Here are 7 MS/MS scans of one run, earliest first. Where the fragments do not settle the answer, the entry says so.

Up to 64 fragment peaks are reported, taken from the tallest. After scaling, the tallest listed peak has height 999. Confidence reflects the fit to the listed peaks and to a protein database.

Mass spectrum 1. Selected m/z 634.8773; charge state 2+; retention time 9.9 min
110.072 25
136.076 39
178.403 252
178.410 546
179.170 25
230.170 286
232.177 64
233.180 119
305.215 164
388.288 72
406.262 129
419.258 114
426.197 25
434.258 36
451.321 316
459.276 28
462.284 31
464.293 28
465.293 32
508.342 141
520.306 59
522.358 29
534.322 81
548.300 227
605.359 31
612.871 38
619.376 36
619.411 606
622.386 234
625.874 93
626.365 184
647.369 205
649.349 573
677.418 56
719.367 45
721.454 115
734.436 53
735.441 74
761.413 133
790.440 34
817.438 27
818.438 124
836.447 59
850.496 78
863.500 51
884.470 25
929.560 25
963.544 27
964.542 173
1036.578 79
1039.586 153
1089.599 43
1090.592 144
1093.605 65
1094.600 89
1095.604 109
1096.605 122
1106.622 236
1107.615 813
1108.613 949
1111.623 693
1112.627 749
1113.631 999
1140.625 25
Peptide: [TMTpro]-GIDGNGK[TMTpro]
Conf.: likely, 75%
Matched peaks:
ion	m/z
tag ion	305.22
y1	451.32
y2	508.34
y3-NH3	605.36
a4	619.38
y3	622.39
prec-H2O 2+	625.87
prec-NH3 2+	626.37
b4	647.37
b5	761.41
a6	790.44
b6	818.44

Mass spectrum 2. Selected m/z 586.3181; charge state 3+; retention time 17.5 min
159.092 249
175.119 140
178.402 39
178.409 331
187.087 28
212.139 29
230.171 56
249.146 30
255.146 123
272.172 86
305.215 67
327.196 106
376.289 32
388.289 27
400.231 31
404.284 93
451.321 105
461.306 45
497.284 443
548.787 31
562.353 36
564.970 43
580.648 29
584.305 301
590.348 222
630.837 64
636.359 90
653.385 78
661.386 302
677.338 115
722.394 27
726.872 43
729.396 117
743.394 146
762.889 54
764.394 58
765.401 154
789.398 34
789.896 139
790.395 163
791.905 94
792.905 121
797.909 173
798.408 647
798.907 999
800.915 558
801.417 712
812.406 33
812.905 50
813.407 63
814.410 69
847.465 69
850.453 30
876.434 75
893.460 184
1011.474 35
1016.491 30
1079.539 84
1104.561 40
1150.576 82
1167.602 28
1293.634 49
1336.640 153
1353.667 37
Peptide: [TMTpro]-VGEAWQERPGAPR
Conf.: confident, 99%
PTMs: a TMTpro tag on the N-terminus
Formula: C71[13C]7H122N22[15N]2O22
Monoisotopic mass: 1755.9341 Da
Share of listed intensity explained: 42%
Bond coverage: 10 of 12
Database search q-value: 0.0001
Matched peaks:
ion	m/z
imm. W	159.09
y1	175.12
y5 2+	249.15
y2-NH3	255.15
y2	272.17
tag ion	305.22
y6 2+	327.20
a1	376.29
y4	400.23
b1	404.28
b2	461.31
y5	497.28
y9 2+	548.79
a3	562.35
prec-NH3 3+	580.65
y10 2+	584.31
b3	590.35
b8 2+	630.84
y6-NH3	636.36
y6	653.39
b4	661.39
y12 2+	677.34
b11 2+	743.39
y7-NH3	765.40
b5	847.47
y8-NH3	893.46
y9-NH3	1079.54
b7	1104.56
y10-NH3	1150.58
y10	1167.60
y12-NH3	1336.64
y12	1353.67

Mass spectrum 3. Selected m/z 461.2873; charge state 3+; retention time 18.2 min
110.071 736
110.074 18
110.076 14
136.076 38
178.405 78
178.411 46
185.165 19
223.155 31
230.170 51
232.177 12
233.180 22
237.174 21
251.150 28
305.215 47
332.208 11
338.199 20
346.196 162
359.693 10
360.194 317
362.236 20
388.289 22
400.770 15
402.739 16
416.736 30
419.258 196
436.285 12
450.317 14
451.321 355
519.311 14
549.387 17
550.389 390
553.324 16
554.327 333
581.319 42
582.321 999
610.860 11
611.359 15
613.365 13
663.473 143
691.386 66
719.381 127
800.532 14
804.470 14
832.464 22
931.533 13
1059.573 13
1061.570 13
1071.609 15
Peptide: [TMTpro]-GGYHLVK[TMTpro]
Conf.: confident, 99%
PTMs: a TMTpro tag on the N-terminus and a TMTpro tag on K7
Formula: C52[13C]14H106N12[15N]4O15
Monoisotopic mass: 1380.8375 Da
Share of listed intensity explained: 85%
Bond coverage: 6 of 6
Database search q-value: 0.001
Matched peaks:
ion	m/z
imm. H	110.07
imm. Y	136.08
HL-CO internal	223.16
HL internal	251.15
tag ion	305.22
b4 2+	360.19
b1	362.24
y4 2+	400.77
b5 2+	416.74
b2	419.26
y1	451.32
y2	550.39
a3	554.33
b3	582.32
y3	663.47
a4	691.39
b4	719.38
y4	800.53
a5	804.47
b5	832.46
b6	931.53

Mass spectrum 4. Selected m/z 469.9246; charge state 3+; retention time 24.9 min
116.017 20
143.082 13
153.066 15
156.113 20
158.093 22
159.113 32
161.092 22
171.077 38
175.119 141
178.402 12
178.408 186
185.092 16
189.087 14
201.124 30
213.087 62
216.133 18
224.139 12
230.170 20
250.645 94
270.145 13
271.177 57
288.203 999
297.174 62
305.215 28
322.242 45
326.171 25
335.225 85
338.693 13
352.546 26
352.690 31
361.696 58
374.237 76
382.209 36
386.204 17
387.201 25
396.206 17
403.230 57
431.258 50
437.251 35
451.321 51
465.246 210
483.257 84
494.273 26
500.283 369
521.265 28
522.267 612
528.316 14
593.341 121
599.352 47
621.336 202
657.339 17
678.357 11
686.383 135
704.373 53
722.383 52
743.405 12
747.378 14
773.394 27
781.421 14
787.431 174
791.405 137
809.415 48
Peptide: [TMTpro]-C[Carbamidomethyl]GVTSVPDIR
Conf.: confident, 99%
PTMs: a TMTpro tag on the N-terminus and carbamidomethylation on C1
Formula: C53[13C]7H103N15[15N]2O19S
Monoisotopic mass: 1406.7512 Da
Share of listed intensity explained: 79%
Bond coverage: 9 of 9
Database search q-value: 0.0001
Matched peaks:
ion	m/z
y1-NH3	158.09
TS-CO internal	161.09
TS-H2O internal	171.08
y1	175.12
PD-CO internal	185.09
TS internal	189.09
VT internal	201.12
PD internal	213.09
y4 2+	250.65
y2-NH3	271.18
y2	288.20
tag ion	305.22
PDI internal	326.17
y3-NH3	386.20
y3	403.23
a1	437.25
b1	465.25
y4-NH3	483.26
a2	494.27
y4	500.28
b2	522.27
a3	593.34
y5	599.35
b3	621.34
y6	686.38
b4-H2O	704.37
b4	722.38
a5	781.42
y7	787.43
b5-H2O	791.41
b5	809.42

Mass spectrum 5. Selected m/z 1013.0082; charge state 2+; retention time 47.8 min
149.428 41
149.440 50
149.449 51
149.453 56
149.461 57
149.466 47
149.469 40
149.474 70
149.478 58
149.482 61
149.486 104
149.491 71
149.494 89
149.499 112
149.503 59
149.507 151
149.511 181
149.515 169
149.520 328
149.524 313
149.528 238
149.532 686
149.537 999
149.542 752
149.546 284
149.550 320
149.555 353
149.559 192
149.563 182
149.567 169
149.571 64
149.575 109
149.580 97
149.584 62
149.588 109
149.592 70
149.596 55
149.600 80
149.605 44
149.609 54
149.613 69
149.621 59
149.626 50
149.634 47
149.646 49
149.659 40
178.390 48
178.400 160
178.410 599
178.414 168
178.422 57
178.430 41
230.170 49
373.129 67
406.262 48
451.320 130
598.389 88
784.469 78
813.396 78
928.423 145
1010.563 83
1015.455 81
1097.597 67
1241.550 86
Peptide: [TMTpro]-TYEDDSPEWFK[TMTpro]
Conf.: probable, 90%
PTMs: a TMTpro tag on the N-terminus and a TMTpro tag on K11
Formula: C81[13C]14H135N15[15N]4O29
Monoisotopic mass: 2024.0024 Da
Share of listed intensity explained: 9%
Bond coverage: 7 of 10
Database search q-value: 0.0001
Matched peaks:
ion	m/z
b1	406.26
y1	451.32
y2	598.39
y3	784.47
b4	813.40
b5	928.42
y5	1010.56
b6	1015.46
y6	1097.60
b8	1241.55

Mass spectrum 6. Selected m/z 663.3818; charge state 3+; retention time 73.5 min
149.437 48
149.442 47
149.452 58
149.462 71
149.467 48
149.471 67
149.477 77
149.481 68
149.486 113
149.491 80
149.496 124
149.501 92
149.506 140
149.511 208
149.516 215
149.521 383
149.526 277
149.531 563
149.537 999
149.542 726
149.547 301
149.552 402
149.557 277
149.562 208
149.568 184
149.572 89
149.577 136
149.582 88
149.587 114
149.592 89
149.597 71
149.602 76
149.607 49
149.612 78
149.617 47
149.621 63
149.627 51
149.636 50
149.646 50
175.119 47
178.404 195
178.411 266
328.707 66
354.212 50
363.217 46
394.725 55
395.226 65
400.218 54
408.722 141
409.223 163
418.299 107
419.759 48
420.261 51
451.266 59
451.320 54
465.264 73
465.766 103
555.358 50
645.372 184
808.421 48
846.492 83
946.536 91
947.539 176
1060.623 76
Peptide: [TMTpro]-LHTC[Carbamidomethyl]LLTSLPPLYR
Conf.: probable, 90%
PTMs: a TMTpro tag on the N-terminus and carbamidomethylation on C4
Formula: C85[13C]7H151N21[15N]2O23S
Monoisotopic mass: 1987.1249 Da
Share of listed intensity explained: 9%
Bond coverage: 9 of 13
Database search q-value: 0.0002
Matched peaks:
ion	m/z
y1	175.12
b3 2+	328.71
b4 2+	408.72
b1	418.30
y3	451.27
b5 2+	465.26
b2	555.36
y5	645.37
y8	946.54

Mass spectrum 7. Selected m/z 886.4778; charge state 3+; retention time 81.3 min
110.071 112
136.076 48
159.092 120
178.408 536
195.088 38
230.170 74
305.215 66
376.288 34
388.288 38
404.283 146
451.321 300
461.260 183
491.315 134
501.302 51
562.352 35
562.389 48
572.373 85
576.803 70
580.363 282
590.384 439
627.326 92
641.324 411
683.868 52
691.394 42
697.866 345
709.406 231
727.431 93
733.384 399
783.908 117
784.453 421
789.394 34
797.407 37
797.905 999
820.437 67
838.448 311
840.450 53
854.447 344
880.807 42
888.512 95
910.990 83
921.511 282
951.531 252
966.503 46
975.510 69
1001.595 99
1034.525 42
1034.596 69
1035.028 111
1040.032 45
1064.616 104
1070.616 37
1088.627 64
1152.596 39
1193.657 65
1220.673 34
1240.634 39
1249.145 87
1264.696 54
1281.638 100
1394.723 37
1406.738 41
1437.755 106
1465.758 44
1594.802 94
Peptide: [TMTpro]-VSVPSNLSYGEWLHGFEK[TMTpro]
Conf.: confident, 99%
PTMs: a TMTpro tag on the N-terminus and a TMTpro tag on K18
Formula: C111[13C]14H187N25[15N]4O34
Monoisotopic mass: 2656.4146 Da
Share of listed intensity explained: 38%
Bond coverage: 14 of 17
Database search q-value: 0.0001
Matched peaks:
ion	m/z
imm. H	110.07
imm. Y	136.08
imm. W	159.09
tag ion	305.22
a1	376.29
b1	404.28
y1	451.32
y5 2+	461.26
b2	491.32
y2-H2O	562.35
a3	562.39
b3-H2O	572.37
y2	580.36
b3	590.38
y3	727.43
y4	784.45
prec-NH3 3+	880.81
b6	888.51
y5	921.51
b7	1001.60
y15 2+	1034.53
y6	1034.60
b8-H2O	1070.62
b8	1088.63
y7	1220.67
y9	1406.74
b11	1437.76

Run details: The sample derives from Homo sapiens. For digestion, trypsin was used. Spectra were acquired by HCD fragmentation; the instrument was Orbitrap Fusion Lumos.